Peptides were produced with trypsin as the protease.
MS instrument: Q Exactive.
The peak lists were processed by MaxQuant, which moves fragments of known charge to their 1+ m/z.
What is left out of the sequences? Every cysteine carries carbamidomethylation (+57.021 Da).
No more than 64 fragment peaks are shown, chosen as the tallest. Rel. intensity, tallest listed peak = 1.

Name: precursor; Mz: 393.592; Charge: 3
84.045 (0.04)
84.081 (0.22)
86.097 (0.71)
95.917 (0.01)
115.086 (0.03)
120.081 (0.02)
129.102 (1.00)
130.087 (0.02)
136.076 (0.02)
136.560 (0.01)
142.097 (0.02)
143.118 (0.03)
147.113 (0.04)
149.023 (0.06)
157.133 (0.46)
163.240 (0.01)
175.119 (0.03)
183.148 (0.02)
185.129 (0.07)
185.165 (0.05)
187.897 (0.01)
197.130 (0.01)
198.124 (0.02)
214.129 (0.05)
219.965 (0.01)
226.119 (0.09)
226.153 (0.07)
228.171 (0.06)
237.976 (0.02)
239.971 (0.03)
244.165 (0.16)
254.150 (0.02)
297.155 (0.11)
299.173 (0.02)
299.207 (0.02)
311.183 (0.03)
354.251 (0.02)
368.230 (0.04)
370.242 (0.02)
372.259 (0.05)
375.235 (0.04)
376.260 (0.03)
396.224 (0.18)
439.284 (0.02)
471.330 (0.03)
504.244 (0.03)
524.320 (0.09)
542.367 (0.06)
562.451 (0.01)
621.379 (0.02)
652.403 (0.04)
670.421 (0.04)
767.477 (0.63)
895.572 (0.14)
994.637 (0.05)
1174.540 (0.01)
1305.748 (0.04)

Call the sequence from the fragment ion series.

Precursor at m/z 393.592 and 3+, hence neutral mass 1177.754 Da.

Series: y; read from: C-terminus; start: water plus a proton (19.018):
y1 147.113: +128.095 = K
y2 244.165: +97.052 = P
y3 372.259: +128.094 = K
y4 471.330: +99.071 = V
y5 542.367: +71.037 = A
y6 670.421: +128.054 = Q
y7 767.477: +97.056 = P
y8 895.572: +128.095 = K
y9 994.637: +99.065 = V
Delta mass, final y ion to intact peptide (MH+): 184.12 = a gap that fits A + L/I (order open)

Sequence with mass gaps: {184.12}VKPQAVKPK.

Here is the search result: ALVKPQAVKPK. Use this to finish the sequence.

AL weighs 184.121, for the gap of 184.12.
Whole peptide: calculated 1177.755 Da, measured 1177.754.

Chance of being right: 0.99
Labelled peaks:
- 84.05: immonium Q-NH3
- 84.08: immonium K-NH3
- 86.10: immonium L/I
- 129.10: y(1)-H2O+
- 130.09: y(1)-NH3+
- 147.11: y(1)+
- 157.13: a(2)+
- 185.13: b(2)+
- 198.12: int(PQ-CO)
- 226.12: int(PQ)
- 226.15: y(2)-H2O+
- 228.17: int(VK)
- 244.17: y(2)+
- 297.16: int(PQA)
- 299.17: int(QAV)
- 299.21: int(AVK)
- 354.25: y(3)-H2O+
- 372.26: y(3)+
- 396.22: int(PQAV)
- 471.33: y(4)+
- 524.32: int(PQAVK)
- 542.37: y(5)+
- 670.42: y(6)+
- 767.48: y(7)+
- 895.57: y(8)+
- 994.64: y(9)+